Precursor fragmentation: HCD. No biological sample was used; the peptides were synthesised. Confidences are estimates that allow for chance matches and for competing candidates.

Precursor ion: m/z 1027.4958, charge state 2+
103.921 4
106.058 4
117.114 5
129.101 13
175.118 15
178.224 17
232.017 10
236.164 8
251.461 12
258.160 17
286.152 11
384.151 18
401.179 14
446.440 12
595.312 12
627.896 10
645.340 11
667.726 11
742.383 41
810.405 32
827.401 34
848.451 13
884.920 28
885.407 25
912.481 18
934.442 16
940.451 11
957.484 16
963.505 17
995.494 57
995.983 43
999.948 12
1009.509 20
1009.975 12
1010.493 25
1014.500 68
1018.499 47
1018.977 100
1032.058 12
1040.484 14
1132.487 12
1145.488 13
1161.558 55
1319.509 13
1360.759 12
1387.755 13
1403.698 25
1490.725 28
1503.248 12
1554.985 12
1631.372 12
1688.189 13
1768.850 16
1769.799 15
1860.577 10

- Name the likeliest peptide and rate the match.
  WVDYSNKFGFGYQLSSR (confidence 0.99)

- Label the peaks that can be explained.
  {"1018.98": "prec-NH3++", "1014.50": "y9", "1161.56": "y10", "1018.50": "prec-H2O++", "827.40": "y14++", "810.41": "y7", "1490.73": "y13", "884.92": "y15++", "1403.70": "y12", "258.16": "a2", "957.48": "y8", "934.44": "y16++", "1768.85": "y15", "175.12": "y1", "401.18": "b3", "1040.48": "b8", "286.15": "b2", "645.34": "y11++", "940.45": "b16++"}

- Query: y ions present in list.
  y1, y7, y8, y9, y10, y11, y12, y13, y14, y15 and y16.

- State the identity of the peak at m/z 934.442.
  The annotation at m/z 934.442 is y16++, which stands for the last 16 residues (VDYSNKFGFGYQLSSR), charge 2+.

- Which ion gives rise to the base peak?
  At m/z 1018.977: prec-NH3++, corresponding to the whole peptide after loss of ammonia.